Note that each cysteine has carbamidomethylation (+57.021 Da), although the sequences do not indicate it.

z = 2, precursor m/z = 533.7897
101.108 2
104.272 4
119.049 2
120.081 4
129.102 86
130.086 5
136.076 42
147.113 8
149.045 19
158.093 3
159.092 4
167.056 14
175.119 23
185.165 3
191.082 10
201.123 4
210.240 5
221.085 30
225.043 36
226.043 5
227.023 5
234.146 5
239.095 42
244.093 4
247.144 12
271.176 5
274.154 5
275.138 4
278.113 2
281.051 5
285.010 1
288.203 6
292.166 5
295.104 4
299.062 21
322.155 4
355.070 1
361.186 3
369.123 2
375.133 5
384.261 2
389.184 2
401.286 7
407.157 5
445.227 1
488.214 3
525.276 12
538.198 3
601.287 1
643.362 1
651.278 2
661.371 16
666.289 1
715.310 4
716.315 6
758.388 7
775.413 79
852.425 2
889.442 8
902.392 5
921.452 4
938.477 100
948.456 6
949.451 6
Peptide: KYNEMIIR (confident)
Chemical formula: C47H79N13O13S | Monoisotopic mass: 1065.5641 Da | Share of listed intensity explained: 47% | Protein: V-type sodium ATP synthase subunit I (atpI, Q184E8) | Position in protein: 232-239 | Order not shown by the fragments: E4-M5
Ion assignments:
a1: 101.108
imm. Y: 136.076
y1-NH3: 158.093
y1: 175.119
NE internal: 244.093
y2-NH3: 271.176
b2-H2O: 274.154
b2-NH3: 275.138
YN internal: 278.113
y2: 288.203
b2: 292.166
NEM internal: 375.133
y3-NH3: 384.261
b3-NH3: 389.184
y3: 401.286
YNE internal: 407.157
NEMI internal: 488.214
prec-NH3^2+: 525.276
YNEM internal: 538.198
y5-H2O: 643.362
y5: 661.371
b5: 666.289
y6-NH3: 758.388
y6: 775.413
y7-NH3: 921.452
y7: 938.477

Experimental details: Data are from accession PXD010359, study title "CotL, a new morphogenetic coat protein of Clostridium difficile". Taxonomy: Clostridioides difficile 630. Recorded for this sample: strain: 630; material: spores; extract: total spore proteins, urea 8 M. The proteins underwent trypsin digestion. Peptides were fragmented with HCD and the spectra were recorded on Q Exactive HF.